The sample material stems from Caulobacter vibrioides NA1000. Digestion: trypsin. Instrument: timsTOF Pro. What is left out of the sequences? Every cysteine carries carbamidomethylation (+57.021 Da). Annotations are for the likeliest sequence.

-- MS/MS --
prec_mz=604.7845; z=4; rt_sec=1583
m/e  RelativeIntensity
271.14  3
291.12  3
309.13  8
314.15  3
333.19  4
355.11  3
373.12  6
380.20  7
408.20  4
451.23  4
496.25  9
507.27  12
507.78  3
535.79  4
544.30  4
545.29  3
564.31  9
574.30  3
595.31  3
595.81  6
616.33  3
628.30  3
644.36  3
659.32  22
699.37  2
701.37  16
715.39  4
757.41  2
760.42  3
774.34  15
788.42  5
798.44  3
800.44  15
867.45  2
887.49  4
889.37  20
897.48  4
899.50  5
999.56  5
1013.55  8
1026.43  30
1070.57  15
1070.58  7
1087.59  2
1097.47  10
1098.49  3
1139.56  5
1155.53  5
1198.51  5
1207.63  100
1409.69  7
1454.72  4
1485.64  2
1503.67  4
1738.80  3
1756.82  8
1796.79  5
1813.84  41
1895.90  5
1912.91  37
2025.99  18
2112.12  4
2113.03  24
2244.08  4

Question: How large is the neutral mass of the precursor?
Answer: 2415.109 Da, i.e. (m/z − 1.00728) × 4.

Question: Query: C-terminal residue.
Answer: Arginine, R.

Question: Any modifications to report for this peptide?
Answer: No, none.

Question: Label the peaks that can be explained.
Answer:
* 333.19 = y3+
* 496.25 = y4+
* 659.32 = y5+
* 774.34 = y6+
* 889.37 = y7+
* 1026.43 = y8+
* 1097.47 = y9+
* 1198.51 = y10+
* 1503.67 = y13+
* 1756.82 = y15+
* 1813.84 = y16+
* 1912.91 = y17+
* 2025.99 = y18+
* 2113.03 = y19+
* 2244.08 = y20+
* 1485.64 = y13-H2O+
* 1738.80 = y15-H2O+
* 1895.90 = y17-NH3+
* 373.12 = b4-H2O+

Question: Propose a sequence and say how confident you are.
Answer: GDMSLVGPRPHATAHDDYYSAR
Conf.: almost certain, 99%
Another precursor seems to contribute: HGNVVHLFER (2+), giving b4+ 408.20, y3+ 451.23, b5+ 507.27, y4+ 564.31, y5+ 701.37, b7+ 757.41, y6+ 800.44, y7+ 899.50, y8+ 1013.55, y9+ 1070.57